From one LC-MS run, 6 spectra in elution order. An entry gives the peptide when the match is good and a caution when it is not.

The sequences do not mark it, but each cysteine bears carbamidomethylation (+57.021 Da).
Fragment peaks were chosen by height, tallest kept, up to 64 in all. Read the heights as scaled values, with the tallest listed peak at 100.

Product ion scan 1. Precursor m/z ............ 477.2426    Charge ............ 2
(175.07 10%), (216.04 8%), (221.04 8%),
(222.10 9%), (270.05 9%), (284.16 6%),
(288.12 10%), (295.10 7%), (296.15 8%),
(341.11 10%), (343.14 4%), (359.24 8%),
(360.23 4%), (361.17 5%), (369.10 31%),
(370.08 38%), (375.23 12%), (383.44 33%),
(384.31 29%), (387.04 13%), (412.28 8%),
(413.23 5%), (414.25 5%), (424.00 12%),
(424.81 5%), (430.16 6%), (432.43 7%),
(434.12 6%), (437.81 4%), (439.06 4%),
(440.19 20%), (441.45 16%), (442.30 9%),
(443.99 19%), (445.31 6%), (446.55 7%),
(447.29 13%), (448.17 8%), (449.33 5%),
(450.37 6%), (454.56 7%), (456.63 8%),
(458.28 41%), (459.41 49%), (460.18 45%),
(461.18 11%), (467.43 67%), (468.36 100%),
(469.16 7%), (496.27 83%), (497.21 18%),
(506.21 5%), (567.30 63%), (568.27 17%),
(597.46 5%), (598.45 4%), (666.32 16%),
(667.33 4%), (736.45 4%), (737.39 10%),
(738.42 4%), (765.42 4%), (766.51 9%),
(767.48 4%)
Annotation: y1+ at 175.07, y4+ at 496.27, y5+ at 567.30, y5++ at 284.16, y6+ at 666.32, b3+ at 288.12, b4+ at 387.04, b5+ at 458.28, y2-NH3+ at 295.10, y7-H2O++ at 375.23, b3-H2O+ at 270.05, b5-H2O+ at 440.19, a4+ at 359.24, precursor-H2O++ at 468.36, y4+ 13C at 497.21, y5+ 13C at 568.27, y6+ 13C at 667.33
Top hit: ADTVAPSHR
Reliability: fairly high, 90%

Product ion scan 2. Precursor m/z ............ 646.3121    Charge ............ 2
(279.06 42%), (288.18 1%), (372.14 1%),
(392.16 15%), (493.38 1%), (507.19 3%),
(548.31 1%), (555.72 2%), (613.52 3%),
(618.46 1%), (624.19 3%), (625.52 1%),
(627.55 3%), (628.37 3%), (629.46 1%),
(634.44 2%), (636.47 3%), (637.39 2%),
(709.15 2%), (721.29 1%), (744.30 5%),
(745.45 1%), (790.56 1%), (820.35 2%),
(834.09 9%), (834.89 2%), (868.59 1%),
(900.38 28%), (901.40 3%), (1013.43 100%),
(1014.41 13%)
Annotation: y2+ at 279.06, y3+ at 392.16, b3+ at 372.14, b6+ at 744.30, b8+ at 900.38, b9+ at 1013.43, b9++ at 507.19, b10++ at 555.72, b6+ 13C at 745.45, b8+ 13C at 901.40, b9+ 13C at 1014.41
Top hit: M[Oxidation]SHCLVGVIPY
Reliability: fairly high, 90%

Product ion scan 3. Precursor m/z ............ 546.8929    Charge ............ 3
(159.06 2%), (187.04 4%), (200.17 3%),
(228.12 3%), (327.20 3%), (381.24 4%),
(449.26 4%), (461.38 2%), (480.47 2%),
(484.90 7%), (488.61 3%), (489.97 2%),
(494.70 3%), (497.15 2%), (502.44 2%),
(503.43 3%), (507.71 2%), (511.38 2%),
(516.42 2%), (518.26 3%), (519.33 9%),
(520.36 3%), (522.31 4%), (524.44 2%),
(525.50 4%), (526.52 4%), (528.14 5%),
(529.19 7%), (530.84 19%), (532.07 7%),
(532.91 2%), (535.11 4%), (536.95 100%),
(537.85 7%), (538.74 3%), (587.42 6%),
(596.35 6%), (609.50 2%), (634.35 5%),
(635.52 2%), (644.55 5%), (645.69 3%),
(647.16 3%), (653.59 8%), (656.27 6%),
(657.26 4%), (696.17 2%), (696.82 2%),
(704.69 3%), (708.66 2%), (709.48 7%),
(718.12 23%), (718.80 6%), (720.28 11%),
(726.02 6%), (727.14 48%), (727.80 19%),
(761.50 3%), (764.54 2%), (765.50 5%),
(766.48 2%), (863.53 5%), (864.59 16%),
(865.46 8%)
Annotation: no assignments
Top hit: no peptide assigned

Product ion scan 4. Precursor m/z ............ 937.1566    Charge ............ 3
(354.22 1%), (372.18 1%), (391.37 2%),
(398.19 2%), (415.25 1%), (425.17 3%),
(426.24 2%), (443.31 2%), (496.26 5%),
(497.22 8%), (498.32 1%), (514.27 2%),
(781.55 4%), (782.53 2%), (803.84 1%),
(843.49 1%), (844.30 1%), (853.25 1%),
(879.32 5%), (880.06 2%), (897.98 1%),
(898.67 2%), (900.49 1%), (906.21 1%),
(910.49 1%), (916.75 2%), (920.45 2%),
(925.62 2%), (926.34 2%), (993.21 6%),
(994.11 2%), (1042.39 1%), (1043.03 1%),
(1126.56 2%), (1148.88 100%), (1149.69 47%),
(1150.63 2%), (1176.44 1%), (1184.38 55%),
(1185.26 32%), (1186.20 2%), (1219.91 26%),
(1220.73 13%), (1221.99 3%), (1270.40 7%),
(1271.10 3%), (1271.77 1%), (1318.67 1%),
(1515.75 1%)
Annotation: y7+ at 781.55, y7++ at 391.37, y18++ at 993.21, y21++ at 1148.88, y22++ at 1184.38, y23++ at 1219.91, y24++ at 1270.40, b5-H2O+ at 425.17, b6-H2O+ at 496.26, b6-NH3+ at 497.22, y7+ 13C at 782.53
Top hit: VGNTAAPDVVSLYQQVIGTDPAPANRR
Reliability: fairly high, 90%

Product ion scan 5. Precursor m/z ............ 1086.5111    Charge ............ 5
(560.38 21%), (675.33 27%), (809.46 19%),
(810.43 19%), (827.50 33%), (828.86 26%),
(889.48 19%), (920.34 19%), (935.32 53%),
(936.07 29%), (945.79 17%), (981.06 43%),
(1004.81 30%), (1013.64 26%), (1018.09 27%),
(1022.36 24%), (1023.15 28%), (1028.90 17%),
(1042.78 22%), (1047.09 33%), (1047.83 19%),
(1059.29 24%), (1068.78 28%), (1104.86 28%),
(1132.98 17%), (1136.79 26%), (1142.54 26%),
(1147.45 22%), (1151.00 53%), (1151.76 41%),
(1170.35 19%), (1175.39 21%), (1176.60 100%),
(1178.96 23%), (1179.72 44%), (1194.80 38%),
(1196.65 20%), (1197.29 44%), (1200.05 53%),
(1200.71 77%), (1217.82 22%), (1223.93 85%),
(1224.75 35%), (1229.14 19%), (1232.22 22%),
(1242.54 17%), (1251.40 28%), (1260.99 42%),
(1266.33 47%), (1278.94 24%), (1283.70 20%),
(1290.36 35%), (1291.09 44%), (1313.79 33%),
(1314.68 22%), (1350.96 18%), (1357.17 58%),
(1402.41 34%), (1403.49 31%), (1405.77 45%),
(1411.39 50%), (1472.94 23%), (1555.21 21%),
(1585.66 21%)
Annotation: no assignments
Top hit: unknown

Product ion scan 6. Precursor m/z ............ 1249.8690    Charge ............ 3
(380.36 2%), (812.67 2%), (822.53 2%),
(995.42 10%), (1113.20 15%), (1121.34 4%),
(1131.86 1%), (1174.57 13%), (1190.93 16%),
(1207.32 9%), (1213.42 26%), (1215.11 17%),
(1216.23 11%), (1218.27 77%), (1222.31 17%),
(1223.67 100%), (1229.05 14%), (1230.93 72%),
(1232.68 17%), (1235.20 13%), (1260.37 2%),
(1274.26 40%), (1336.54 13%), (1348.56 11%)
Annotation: no assignments
Top hit: no confident match

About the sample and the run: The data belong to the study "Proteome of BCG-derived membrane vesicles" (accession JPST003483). Material from Mycobacterium tuberculosis variant bovis BCG was analysed. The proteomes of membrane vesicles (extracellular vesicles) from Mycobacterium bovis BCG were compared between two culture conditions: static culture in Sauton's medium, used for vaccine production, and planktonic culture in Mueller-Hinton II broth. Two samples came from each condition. The protein sample was treated with trypsin for digestion. Mass spectrometer: LTQ Orbitrap Velos Pro. Fragment tolerance: 0.5 m/z.